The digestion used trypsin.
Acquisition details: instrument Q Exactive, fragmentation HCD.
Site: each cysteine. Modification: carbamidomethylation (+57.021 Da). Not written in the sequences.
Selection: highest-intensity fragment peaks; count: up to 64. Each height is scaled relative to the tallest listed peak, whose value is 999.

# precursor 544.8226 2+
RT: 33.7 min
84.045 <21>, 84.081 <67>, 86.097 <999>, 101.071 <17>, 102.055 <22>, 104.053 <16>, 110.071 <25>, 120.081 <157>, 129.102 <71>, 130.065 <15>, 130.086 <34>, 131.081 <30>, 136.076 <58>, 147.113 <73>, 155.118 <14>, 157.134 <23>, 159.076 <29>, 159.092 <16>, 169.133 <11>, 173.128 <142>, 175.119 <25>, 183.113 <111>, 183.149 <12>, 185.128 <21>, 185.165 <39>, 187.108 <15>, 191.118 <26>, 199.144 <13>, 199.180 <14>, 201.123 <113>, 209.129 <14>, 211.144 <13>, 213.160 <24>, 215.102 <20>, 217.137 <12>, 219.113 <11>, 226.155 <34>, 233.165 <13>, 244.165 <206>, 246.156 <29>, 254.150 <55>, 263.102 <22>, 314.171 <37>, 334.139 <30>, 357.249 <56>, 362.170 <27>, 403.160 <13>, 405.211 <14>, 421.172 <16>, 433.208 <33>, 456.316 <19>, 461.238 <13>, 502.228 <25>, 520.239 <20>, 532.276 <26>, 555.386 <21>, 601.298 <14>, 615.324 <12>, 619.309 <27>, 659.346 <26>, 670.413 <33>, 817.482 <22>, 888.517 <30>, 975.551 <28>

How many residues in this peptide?
It contains 10 residues.

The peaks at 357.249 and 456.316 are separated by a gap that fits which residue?
Taking the difference yields 99.067, in agreement with valine (V), residue mass 99.068.

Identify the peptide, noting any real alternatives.
ISAFDVVLPK, 0.99

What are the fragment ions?
86.097 imm L/I, 244.165 y2+, 120.081 imm F, 173.128 a2+, 201.123 b2+, 183.113 b2-H2O+, 147.113 y1+, 129.102 y1-H2O+, 84.081 imm K-NH3, 357.249 y3+, 254.150 b3-H2O+, 185.165 internal VL-CO, 314.171 internal DVV, 130.086 y1-NH3+, 226.155 y2-H2O+, 670.413 y6+, 433.208 internal AFDV, 131.081 internal SA-CO, 888.517 y8+, 334.139 internal AFD, 159.076 internal SA, 975.551 y9+, 362.170 internal FDV, 191.118 internal AF-CO, 213.160 internal VL, 817.482 y7+, 263.102 internal FD, 555.386 y5+, 215.102 internal DV, 456.316 y4+, 421.172 internal SAFD, 187.108 internal DV-CO, 461.238 internal FDVV, 199.144 internal VV, 211.144 internal LP, 183.149 internal LP-CO, 219.113 internal AF

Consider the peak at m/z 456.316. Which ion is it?
Ion: y4+. m/z: 456.316. Corresponds to the last 4 residues (VLPK), charge 1+.

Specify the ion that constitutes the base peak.
The peak at m/z 86.097 comes from imm L/I, that is, the immonium ion of leucine or isoleucine.

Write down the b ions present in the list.
b2.